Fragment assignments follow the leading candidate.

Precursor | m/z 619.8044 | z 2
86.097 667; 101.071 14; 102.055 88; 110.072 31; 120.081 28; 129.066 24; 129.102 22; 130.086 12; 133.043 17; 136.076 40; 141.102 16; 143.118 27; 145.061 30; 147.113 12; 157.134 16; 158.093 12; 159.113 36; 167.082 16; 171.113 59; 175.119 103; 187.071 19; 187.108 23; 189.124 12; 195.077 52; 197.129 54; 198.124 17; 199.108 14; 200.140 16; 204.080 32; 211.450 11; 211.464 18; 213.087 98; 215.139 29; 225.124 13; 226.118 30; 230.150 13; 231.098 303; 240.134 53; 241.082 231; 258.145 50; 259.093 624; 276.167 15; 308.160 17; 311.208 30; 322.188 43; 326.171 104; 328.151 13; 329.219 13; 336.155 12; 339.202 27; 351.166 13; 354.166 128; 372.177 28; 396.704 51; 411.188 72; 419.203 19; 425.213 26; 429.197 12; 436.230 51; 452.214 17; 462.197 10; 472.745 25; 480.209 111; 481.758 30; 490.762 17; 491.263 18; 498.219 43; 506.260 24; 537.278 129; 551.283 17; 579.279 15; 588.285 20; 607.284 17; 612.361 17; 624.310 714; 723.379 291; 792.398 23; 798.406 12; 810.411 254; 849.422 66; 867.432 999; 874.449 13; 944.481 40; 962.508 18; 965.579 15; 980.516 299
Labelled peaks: 175.119 (y1), 322.188 (y2), 436.230 (y3), 537.278 (y4), 624.310 (y5), 723.379 (y6), 810.411 (y7), 867.432 (y8), 980.516 (y9), 490.762 (y9^2), 259.093 (b2), 372.177 (b3), 429.197 (b4), 158.093 (y1-NH3), 419.203 (y3-NH3), 607.284 (y5-NH3), 792.398 (y7-H2O), 396.704 (y7-H2O^2), 849.422 (y8-H2O), 425.213 (y8-H2O^2), 962.508 (y9-H2O), 481.758 (y9-H2O^2), 241.082 (b2-H2O), 354.166 (b3-H2O), 411.188 (b4-H2O), 498.219 (b5-H2O), 102.055 (a1), 231.098 (a2), 143.118 (internal-IG-CO), 145.061 (internal-GS), 159.113 (internal-SV-CO), 171.113 (internal-IG), 187.108 (internal-SV), 240.134 (internal-IGS-H2O), 258.145 (internal-IGS), 86.097 (imm L/I), 120.081 (imm F), 491.263 (y9^2+i)
Call: EEIGSVSTNFR [0.99]
Mods: none | Precursor error: +0.3 ppm | Bond coverage: 9 of 10 | From protein: CREA signal peptide protein (H16_B1237, Q0K1U7) | Taxon: Cupriavidus necator | Termini: one end was not made by the enzyme

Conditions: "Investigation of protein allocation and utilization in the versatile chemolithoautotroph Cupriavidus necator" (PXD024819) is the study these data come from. The sample was prepared from Cupriavidus necator H16. The protease here was trypsin. Fragmentation: HCD; instrument: Q Exactive HF.